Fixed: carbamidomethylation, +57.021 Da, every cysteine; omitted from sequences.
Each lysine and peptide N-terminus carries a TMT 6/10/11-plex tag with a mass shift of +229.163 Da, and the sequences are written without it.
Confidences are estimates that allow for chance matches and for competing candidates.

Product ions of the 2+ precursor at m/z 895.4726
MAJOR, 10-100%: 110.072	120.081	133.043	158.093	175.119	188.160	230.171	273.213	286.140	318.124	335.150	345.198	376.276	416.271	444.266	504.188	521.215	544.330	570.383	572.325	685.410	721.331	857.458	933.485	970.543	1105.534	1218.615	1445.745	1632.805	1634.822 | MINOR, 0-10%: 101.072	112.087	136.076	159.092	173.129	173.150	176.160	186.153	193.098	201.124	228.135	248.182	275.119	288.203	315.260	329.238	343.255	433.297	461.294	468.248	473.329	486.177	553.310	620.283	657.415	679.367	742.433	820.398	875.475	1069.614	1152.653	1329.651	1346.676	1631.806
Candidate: DVQIGDIVTVGECR (very strong)
Modifications: only the fixed ones; Elemental formula: C72[13C]4H129N20[15N]O26S; Monoisotopic mass: 1788.9243 Da; Share of listed intensity explained: 76%; Order not shown by the fragments: G11-E12
Annotation:
175.119,y1
335.150,y2
521.215,y4
620.283,y5
721.331,y6
820.398,y7
933.485,y8
1105.534,y10
1218.615,y11
1346.676,y12
1445.745,y13
345.198,b1
444.266,b2
572.325,b3
685.410,b4
742.433,b5
857.458,b6
970.543,b7
1069.614,b8
158.093,y1-NH3
318.124,y2-NH3
504.188,y4-NH3
1329.651,y12-NH3
1152.653,b9-H2O
416.271,a2
544.330,a3
657.415,a4
173.129,int. VT-CO
201.124,int. VT
228.135,int. VQ
286.140,int. IGD
101.072,immonium Q
112.087,immonium R-NH3
133.043,immonium C(cam)
230.171,cleaved tag

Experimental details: The biological source of the sample is Mus musculus. Conditions of this sample: material: skeletal muscle. For digestion, trypsin was used. Instrument: Q Exactive HF.